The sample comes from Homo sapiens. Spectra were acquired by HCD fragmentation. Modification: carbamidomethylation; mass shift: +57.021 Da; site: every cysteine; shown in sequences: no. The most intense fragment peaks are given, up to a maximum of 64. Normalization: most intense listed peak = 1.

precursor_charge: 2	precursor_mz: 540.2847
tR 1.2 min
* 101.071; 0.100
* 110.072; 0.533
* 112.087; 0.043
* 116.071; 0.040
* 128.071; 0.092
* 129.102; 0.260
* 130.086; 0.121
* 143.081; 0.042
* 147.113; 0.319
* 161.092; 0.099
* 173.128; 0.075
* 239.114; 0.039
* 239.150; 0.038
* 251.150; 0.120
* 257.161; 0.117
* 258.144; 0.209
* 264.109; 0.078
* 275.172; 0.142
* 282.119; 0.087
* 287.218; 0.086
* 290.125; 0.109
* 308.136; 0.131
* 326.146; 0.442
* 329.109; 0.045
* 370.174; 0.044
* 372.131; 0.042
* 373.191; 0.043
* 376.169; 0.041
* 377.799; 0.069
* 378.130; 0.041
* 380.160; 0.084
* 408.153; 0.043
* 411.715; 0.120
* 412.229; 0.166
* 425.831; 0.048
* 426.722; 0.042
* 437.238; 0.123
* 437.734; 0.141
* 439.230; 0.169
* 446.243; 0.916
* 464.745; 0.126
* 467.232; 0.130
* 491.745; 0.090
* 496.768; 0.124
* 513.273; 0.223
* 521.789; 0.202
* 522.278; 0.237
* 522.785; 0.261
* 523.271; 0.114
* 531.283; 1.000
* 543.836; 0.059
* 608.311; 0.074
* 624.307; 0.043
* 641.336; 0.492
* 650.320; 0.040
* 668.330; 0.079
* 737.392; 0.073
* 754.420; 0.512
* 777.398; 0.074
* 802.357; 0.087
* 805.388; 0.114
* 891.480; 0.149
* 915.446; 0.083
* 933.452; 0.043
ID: STHLTQHQK
Assignment confidence: confident, 99%
PTMs: none; Molecular formula: C45H74N16O15; Matched intensity: 74%; Protein: Zinc finger protein 184 (ZNF184, Q99676); Taxon: Homo sapiens; Measured neutral mass: 1078.555 Da; Order not fixed by the main ion series: T5-Q6
Peak identities:
imm Q: 101.071
imm H: 110.072
y1-H2O: 129.102
y1-NH3: 130.086
y1: 147.113
a2: 161.092
int. TH: 239.114
int. HL: 251.150
y2-H2O: 257.161
y2-NH3: 258.144
y2: 275.172
b3-H2O: 308.136
b3: 326.146
y3: 412.229
y7-H2O++: 437.238
y7-NH3++: 437.734
b4: 439.230
y7++: 446.243
b8++: 467.232
y8++: 496.768
y4-H2O: 522.278
precursor-H2O++: 531.283
y5-NH3: 624.307
y5: 641.336
b6-H2O: 650.320
b6: 668.330
y6-NH3: 737.392
y6: 754.420
a7: 777.398
b7: 805.388
y7: 891.480
b8-H2O: 915.446
b8: 933.452